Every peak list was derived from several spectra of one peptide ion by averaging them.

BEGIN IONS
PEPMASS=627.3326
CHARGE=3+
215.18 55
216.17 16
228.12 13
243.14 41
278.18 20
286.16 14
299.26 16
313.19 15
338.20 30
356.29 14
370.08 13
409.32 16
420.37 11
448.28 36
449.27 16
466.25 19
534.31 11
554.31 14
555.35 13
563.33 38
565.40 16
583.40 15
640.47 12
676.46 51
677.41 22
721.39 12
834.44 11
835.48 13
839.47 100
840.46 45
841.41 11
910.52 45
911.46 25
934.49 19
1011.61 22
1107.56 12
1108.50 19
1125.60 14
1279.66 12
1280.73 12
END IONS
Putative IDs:
- ELLAGVATNTAYLDGLMK 99%
Elemental formula: C83H138N20O27S; Calculated monoisotopic mass: 1878.9761 Da; Matched intensity: 73%; Bond coverage: 11 of 17; Protein's organism: Escherichia coli; Residues the ladder does not order: E1-L2, A4-V6, A7-T8, G15-L16, M17-K18
Peak annotations: 839.47: y7, 215.18: a2, 676.46: y6, 910.52: y8, 840.46: y7 M+1, 243.14: b2, 563.33: y5, 448.28: y4, 911.46: y8 M+1, 1011.61: y9, 677.41: y6 M+1, 278.18: y2, 466.25: b5-H2O, 565.40: b6-H2O, 409.32: b4-H2O, 583.40: b6, 554.31: y10-H2O 2+, 356.29: b3, 1125.60: y10, 1107.56: y10-H2O, 1279.66: y12-H2O, 1280.73: y12-H2O M+1, 640.47: y12-H2O 2+, 420.37: y7 2+

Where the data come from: The sample is from Escherichia coli. The spectra were recorded with HCD fragmentation. Expect fragment mass errors of up to 0.5 m/z.